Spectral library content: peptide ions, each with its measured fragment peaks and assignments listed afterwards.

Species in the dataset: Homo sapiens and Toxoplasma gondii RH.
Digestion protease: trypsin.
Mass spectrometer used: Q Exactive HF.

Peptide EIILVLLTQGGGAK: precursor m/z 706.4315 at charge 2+
976.513,100 / 809.442,64 / 844.496,59 [y9] / 943.558,46 [y10] / 908.513,41
696.363,41 / 1056.638,40 [y11] / 800.383,37 / 731.406,35 [y8] / 842.379,30
1061.497,30 / 1004.540,30 / 618.323,29 [y7] / 1202.670,28 / 955.462,27
556.263,24 / 764.436,21 / 1089.595,20 / 1299.656,20 / 692.403,17
1184.610,15 / 878.496,15 / 389.215,13 [y5] / 356.219,13 [b3] / 549.290,12
358.162,11 / 243.134,10 [b2] / 846.326,10 / 738.367,10 / 392.145,10
434.262,10 / 1132.573,10 / 229.119,10 / 215.139,10 [a2] / 120.081,9
772.385,9 / 649.325,9 / 409.042,8 / 505.234,8 / 517.273,8 [y6]
326.245,8 [internal-ILV] / 688.320,8 / 213.160,8 / 469.305,7 [b4] / 824.374,7
727.353,7 / 376.189,6 / 500.249,6 [y6-NH3] / 491.215,6 / 338.206,5 [b3-H2O]
455.289,5 / 698.410,5 / 185.165,5 / 791.435,5 / 759.290,4
201.124,4 [y2-NH3] / 503.282,4 / 762.414,4 / 245.077,4 / 477.238,4
261.973,4 / 568.372,4 [b5] / 604.294,4 / 227.176,4
ID confidence: very high, 98%

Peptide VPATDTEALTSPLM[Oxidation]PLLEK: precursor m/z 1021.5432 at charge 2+
599.377,100 [y5] / 1144.624,89 [y10] / 1080.624,85 [y10-CH4SO] / 956.547,78 [y8] / 1264.719,70
1043.577,62 [y9] / 979.574,61 / 892.549,54 [y8-CH4SO] / 1257.705,45 [y11] / 686.299,43
1353.614,32 / 1193.718,31 [y11-CH4SO] / 615.263,31 [internal-PATDTE] / 1206.563,30 / 799.378,30
990.591,29 / 1165.525,29 / 785.367,28 [b8] / 1328.759,27 [y12] / 385.173,26 [internal-PATD]
1001.467,23 / 882.419,23 / 1136.571,23 / 1157.565,22 / 746.422,21 [y6]
781.379,21 / 682.413,20 [y6-CH4SO] / 988.458,20 / 1068.505,20 [b11-H2O] / 1101.522,19
702.392,18 / 523.287,18 / 1003.466,17 / 714.327,17 [b7] / 1130.476,17
725.471,16 / 597.252,15 / 484.243,15 [b5] / 810.416,14 / 400.234,14
737.312,14 / 796.507,14 / 358.178,13 [internal-PLM[Oxidation]] / 612.390,13 / 971.460,12
775.391,11 / 645.297,11 / 540.314,11 / 757.360,10 / 668.296,10
628.336,10 / 204.087,10 / 389.239,10 [y3] / 551.254,10 / 653.228,8
513.317,8 / 197.129,8 [b2] / 650.255,7 / 468.210,7 / 500.201,7
622.281,7 / 585.292,7 [b6] / 568.324,6 / 367.159,6
ID confidence: very high, 99%

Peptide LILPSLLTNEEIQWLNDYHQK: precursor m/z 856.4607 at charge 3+
1059.587,100 / 1173.632,34 / 1103.531,33 [y8] / 849.446,24 / 1244.669,24
1214.569,17 [y9-NH3] / 736.367,17 / 917.448,16 [y7] / 536.289,14 / 804.362,14 [y6]
1231.591,13 [y9] / 863.429,12 / 607.321,11 / 1473.726,11 [y11] / 976.511,9
860.422,9 / 466.266,9 / 997.515,9 / 1047.544,9 / 537.307,9
338.208,8 / 1106.568,8 / 1344.671,8 [y10] / 1096.547,8 / 1041.568,7
962.528,7 / 884.438,6 / 1125.573,6 / 979.484,6 / 227.176,6 [b2]
1187.545,5 / 199.181,5 [a2] / 242.150,5 / 1160.622,5 / 575.293,5 [y4]
913.469,5 / 355.235,5 / 389.215,5 / 867.421,4 / 1086.546,4
844.439,4 / 660.304,4 / 755.391,4 / 940.466,4 / 759.376,4
651.350,4 / 298.177,3 [internal-LPS] / 718.353,3 / 959.489,3 / 412.227,3 [y3]
633.329,3 / 812.425,3 / 762.375,3 / 842.436,3 / 1009.518,3
901.397,3 / 969.489,3 / 829.362,2 / 589.299,2 / 690.322,2 [y5]
638.346,2 / 532.279,2 / 937.581,2 / 816.446,2
ID confidence: very high, 99%

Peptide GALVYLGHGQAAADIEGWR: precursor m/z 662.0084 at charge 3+
979.529,100 / 1092.615,76 / 878.482,66 / 1173.566,33 [y11] / 677.362,22
790.447,22 / 548.322,19 / 988.486,16 [y9] / 660.341,13 [y5] / 435.236,11
917.450,9 [y8] / 855.500,9 / 846.408,8 [y7] / 201.124,8 / 418.214,8
229.119,6 / 627.389,5 / 943.521,5 / 1074.594,5 / 869.462,5
830.444,4 / 1116.533,4 [y10] / 568.346,4 / 494.259,4 / 655.818,3 [y12 2+]
1011.586,3 / 775.374,3 [y6] / 425.240,3 / 476.250,3 / 521.234,3
961.511,3 / 756.419,3 / 717.355,2 / 935.502,2 / 175.119,2 [y1]
822.409,2 [y15 2+] / 242.150,2 [b3] / 183.113,2 / 512.275,2 / 639.390,2
215.139,2 / 324.192,2 / 342.202,2 / 325.189,1 / 768.418,1
644.355,1 / 407.229,1 / 345.186,1 / 244.166,1 / 211.108,1
185.165,1 / 443.245,1 / 254.151,1 / 284.163,1 / 197.129,1
ID confidence: very high, 99%

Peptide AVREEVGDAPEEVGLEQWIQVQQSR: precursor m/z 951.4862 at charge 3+
927.451,100 [b9] / 856.420,100 [b8] / 1463.707,92 / 1471.758,74 [y12] / 745.398,73 [y6]
1044.554,70 [y8] / 1172.616,66 [y9] / 1381.659,64 [b13] / 858.485,56 [y7] / 919.448,49
1282.599,38 [b12] / 1301.671,33 [y10] / 1681.772,31 / 1438.688,29 [b14] / 1049.489,27
518.269,24 [y4] / 1197.562,20 / 732.845,19 / 617.339,19 [y5] / 838.404,17 [b8-H2O]
910.423,16 [b9-NH3] / 962.453,14 / 942.478,13 / 931.448,13 / 864.390,12
846.411,12 / 755.370,11 / 694.330,10 / 842.387,10 / 568.350,10
806.409,10 / 810.411,9 / 720.867,9 / 688.321,9 / 752.338,9
592.291,8 / 669.326,7 / 661.368,7 / 356.146,7 [internal-PEE] / 684.353,7
390.211,6 [y3] / 595.283,6 / 614.318,6 / 175.120,5 [y1] / 500.266,5 [y4-H2O]
560.285,5 / 455.212,5 [internal-PEEV] / 360.155,5 / 597.251,5 / 527.286,4
120.081,4 / 512.259,4 / 371.193,3 [b7 2+] / 129.102,3 / 136.076,3
258.110,3 [internal-EQ] / 226.120,3 / 159.092,3 [imm(W)] / 413.205,3 / 272.172,3
262.151,3 [y2] / 213.087,3 / 147.113,3 / 400.159,3
ID confidence: high, 90%